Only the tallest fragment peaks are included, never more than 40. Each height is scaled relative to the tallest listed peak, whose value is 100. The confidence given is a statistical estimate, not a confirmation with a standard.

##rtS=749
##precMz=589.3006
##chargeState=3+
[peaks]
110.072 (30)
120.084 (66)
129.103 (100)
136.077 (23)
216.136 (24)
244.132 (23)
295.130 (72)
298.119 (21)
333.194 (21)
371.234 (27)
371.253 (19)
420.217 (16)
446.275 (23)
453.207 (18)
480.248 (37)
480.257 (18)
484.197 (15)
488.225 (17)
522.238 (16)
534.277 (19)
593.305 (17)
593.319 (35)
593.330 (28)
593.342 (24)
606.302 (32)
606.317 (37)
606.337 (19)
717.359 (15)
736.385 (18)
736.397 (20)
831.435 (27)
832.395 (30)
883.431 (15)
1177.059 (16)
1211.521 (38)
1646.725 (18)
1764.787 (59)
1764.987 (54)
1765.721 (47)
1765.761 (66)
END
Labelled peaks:
  295.130 y_2 +FE
  480.248 y_4 +GK
  593.330 y_5 +L
  488.225 b_4
  717.359 b_6 +TK
  832.395 b_7 +D
  736.385 b_13^2+
  522.238 b_9-NH3^2+
What it could be:
#1 ERAMTKDNNLLGKFE (0.90)
Formula: C75H124N22O25S | Calculated monoisotopic mass: 1764.8829 Da | Intensity explained: 19% | Backbone bonds with an ion: 6 of 14 | Taxon: Homo sapiens

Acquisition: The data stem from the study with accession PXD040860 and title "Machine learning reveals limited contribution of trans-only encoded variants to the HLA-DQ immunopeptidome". Sample organism: Homo sapiens. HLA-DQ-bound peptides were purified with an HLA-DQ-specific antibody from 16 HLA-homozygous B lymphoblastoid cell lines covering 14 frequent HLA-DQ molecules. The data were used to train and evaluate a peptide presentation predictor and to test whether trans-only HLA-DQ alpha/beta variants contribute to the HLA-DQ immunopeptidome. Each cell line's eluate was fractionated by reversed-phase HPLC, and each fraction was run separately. Recorded for this sample: run type: fraction series; strain: IHW09090; material: HLA-homozygous B lymphoblastoid cells; medium: RPMI with 15% fetal bovine serum and sodium pyruvate; extract: HLA-DQ-bound peptides (SPVL3 antibody affinity eluate); fraction: RP-HPLC fraction 20. Proteolytic digestion was not part of the sample preparation. Measurements were performed with TripleTOF 5600 as the instrument.